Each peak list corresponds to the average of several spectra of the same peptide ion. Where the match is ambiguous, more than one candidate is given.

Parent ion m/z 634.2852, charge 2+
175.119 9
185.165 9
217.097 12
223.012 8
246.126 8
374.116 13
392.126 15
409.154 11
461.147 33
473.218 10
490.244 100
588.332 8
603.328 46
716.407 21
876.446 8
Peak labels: 175.119 = y1 +R | 490.244 = y4 +PSM | 603.328 = y5 +I | 716.407 = y6 +I | 876.446 = y7 +C[+57.0215] | 392.126 = b3 +C[+39.9949]TF | 473.218 = y4-NH3 | 374.116 = b3-H2O | 409.154 = TFC[+57.0215] internal
Ranking:
1. C[+39.9949]TFC[+57.0215]IIPSMR 99%
Modifications: cyclised carbamidomethylation on C1 and carbamidomethylation on C4
Share of listed intensity explained: 75%
Bonds covered: 5 of 9
Organism: Escherichia coli

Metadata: Material from Escherichia coli was analysed. Acquired with HCD fragmentation.